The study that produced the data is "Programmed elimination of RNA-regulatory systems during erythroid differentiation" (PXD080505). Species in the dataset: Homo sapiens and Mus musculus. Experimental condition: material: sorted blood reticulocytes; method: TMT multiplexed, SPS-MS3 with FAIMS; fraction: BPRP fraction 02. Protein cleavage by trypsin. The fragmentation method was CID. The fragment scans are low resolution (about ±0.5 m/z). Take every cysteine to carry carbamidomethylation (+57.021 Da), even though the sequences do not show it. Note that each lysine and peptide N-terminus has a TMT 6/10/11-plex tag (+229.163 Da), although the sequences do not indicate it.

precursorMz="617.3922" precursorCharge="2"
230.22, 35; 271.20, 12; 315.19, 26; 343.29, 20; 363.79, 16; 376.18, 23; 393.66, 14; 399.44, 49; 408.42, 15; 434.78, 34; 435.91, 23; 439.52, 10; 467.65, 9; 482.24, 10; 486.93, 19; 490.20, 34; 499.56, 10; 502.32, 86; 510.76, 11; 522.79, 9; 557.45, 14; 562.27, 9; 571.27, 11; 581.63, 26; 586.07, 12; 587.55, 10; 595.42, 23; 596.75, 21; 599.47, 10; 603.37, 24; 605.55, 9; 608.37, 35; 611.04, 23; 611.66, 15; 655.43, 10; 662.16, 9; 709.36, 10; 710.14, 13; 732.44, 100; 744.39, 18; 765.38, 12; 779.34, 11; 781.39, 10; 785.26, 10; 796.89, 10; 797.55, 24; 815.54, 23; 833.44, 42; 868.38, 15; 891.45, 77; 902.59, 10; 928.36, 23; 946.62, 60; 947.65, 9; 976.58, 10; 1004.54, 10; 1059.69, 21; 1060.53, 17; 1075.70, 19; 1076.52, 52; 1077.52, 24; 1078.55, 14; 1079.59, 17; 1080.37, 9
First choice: LFIETLLR
P(correct): 0.99
PTMs: only the fixed ones | Monoisotopic mass: 1232.7695 Da | Share of listed intensity explained: 43% | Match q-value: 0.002 | Source protein: Kinetochore-associated protein 1 (Kntc1, Q8C3Y4) | Residues: 1464-1471 | Protein's organism: Mus musculus
Annotation: y2-NH3 271.20 | a1 315.19 | b1 343.29 | b2 490.20 | y4 502.32 | b3 603.37 | precursor-H2O++ 608.37 | b4 732.44 | y6 744.39 | b5-H2O 815.54 | b5 833.44 | y7 891.45 | b6 946.62 | b6 isotope 947.65 | b7 1059.69 | b7 isotope 1060.53